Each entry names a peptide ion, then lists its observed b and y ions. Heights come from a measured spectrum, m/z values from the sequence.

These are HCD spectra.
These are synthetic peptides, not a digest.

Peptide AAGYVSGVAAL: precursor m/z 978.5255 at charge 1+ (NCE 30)
143.0815; 22 <b2>
200.1030; 22 <b3>
274.1761; 18 <y3>
363.1663; 100 <b4>
462.2347; 57 <b5>
549.2667; 15 <b6>
606.2882; 98 <b7>
705.3566; 63 <b8>
776.3937; 51 <b9>
847.4308; 10 <b10>

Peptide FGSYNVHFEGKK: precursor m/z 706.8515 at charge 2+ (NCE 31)
147.1128; 45 <y1>
205.0972; 45 <b2>
275.2078; 9 <y2>
292.1292; 37 <b3>
332.2292; 43 <y3>
373.2032; 2 <y6^2+>
422.7374; 2 <y7^2+>
455.1925; 2 <b4>
461.2718; 29 <y4>
479.7589; 9 <y8^2+>
541.2405; 3 <b9^2+>
561.2905; 32 <y9^2+>
569.2354; 10 <b5>
604.8066; 56 <y10^2+>
608.3402; 58 <y5>
633.3173; 59 <y11^2+>
668.3038; 13 <b6>
745.3992; 100 <y6>
805.3628; 26 <b7>
844.4676; 35 <y7>
952.4312; 13 <b8>
958.5105; 48 <y8>
1081.4738; 17 <b9>
1121.5739; 17 <y9>
1138.4952; 7 <b10>
1208.6058; 14 <y10>
1265.6273; 12 <y11>
1266.5902; 20 <b11>

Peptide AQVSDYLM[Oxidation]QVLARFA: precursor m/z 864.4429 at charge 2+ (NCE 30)
200.1030; 100 <b2>
299.1714; 19 <b3>
386.2034; 4 <b4>
464.2616; 26 <y4>
501.2303; 4 <b5>
577.3456; 19 <y5>
664.2937; 3 <b6>
676.4141; 8 <y6>
777.3777; 2 <b7>
804.4727; 10 <y7>
924.4131; 1 <b8>
951.5081; 12 <y8>
1052.4717; 2 <b9>
1064.5922; 8 <y9>
1151.5402; 2 <b10>
1227.6554; 7 <y10>
1342.6824; 6 <y11>
1429.7144; 14 <y12>
1528.7828; 6 <y13>

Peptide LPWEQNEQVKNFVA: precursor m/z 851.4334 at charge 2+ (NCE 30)
189.1234; 22 <y2>
211.1441; 49 <b2>
397.2234; 27 <b3>
526.2660; 36 <b4>
578.3297; 50 <y5>
654.3246; 28 <b5>
677.3981; 18 <y6>
683.8411; 65 <b11^2+>
746.3650; 12 <y12^2+>
757.3754; 85 <b12^2+>
794.8914; 52 <y13^2+>
806.9095; 29 <b13^2+>
897.4101; 29 <b7>
1025.4686; 71 <b8>
1048.5422; 10 <y9>
1124.5371; 100 <b9>
1176.6007; 17 <y10>
1252.6321; 13 <b10>
1305.6433; 18 <y11>
1491.7227; 14 <y12>

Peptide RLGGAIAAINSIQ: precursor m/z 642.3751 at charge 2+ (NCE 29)
147.0764; 100 <y1>
260.1605; 23 <y2>
320.2005; 5 <b7^2+>
347.1925; 4 <y3>
355.7190; 22 <b8^2+>
412.2610; 23 <b9^2+>
455.2725; 2 <b5>
461.2354; 6 <y4>
469.2825; 7 <b10^2+>
512.7985; 40 <b11^2+>
568.3566; 13 <b6>
569.3406; 2 <b12^2+>
574.3195; 3 <y5>
639.3937; 21 <b7>
645.3566; 2 <y6>
710.4308; 49 <b8>
823.5148; 42 <b9>
937.5578; 18 <b10>
1024.5898; 36 <b11>
1137.6738; 51 <b12>

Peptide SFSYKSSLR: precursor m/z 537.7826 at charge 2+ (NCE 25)
175.1190; 10 <y1>
235.1077; 35 <b2>
288.2030; 1 <y2>
295.6847; 3 <y5^2+>
322.1397; 20 <b3>
375.2350; 6 <y3>
377.2163; 9 <y6^2+>
420.7323; 100 <y7^2+>
462.2671; 39 <y4>
485.2031; 2 <b4>
494.2665; 21 <y8^2+>
590.3621; 28 <y5>
613.2980; 1 <b5>
700.3301; 2 <b6>
753.4254; 17 <y6>
840.4574; 39 <y7>
900.4462; 2 <b8>